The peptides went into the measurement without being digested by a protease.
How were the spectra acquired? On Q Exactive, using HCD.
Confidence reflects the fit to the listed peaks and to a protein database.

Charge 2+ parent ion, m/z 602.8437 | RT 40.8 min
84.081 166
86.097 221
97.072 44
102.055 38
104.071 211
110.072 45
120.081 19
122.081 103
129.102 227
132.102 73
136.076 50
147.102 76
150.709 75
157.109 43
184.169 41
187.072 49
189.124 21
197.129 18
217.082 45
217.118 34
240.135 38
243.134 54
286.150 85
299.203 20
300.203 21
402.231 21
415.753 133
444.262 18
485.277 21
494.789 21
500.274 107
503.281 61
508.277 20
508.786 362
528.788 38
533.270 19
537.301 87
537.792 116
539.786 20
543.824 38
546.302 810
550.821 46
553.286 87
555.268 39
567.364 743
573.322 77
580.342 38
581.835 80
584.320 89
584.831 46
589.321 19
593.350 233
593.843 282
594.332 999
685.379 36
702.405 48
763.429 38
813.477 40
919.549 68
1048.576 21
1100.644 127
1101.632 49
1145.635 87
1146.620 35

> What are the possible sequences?
RERFLKGEGL
Confidence: very strong

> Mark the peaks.
594.33 p-NH3++, 546.30 int(ERFL), 508.79 b8++, 593.84 p-H2O++, 86.10 imm. L/I, 84.08 imm. K-NH3, 415.75 b6++, 500.27 b8-NH3++, 537.30 b9++, 286.15 b2+, 132.10 y1+, 919.55 y8+, 503.28 y5+, 702.41 b5+, 813.48 b6-NH3+, 102.06 imm. E, 528.79 b9-NH3++, 763.43 y7+, 685.38 b5-NH3+, 485.28 y5-H2O+, 1048.58 y9+, 189.12 y2+, 589.32 b4+, 120.08 imm. F, 444.26 b7++

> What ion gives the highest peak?
The peak at m/z 594.332 belongs to p-NH3++, i.e. the whole peptide after loss of ammonia.

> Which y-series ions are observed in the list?
y1, y2, y5, y7, y8 and y9.

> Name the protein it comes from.
Beta-catenin-like protein 1 (CTNNBL1, Q8WYA6), residues 327 to 336.

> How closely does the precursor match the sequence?
Referenced to the computed m/z of 602.8435, the error is +0.4 ppm.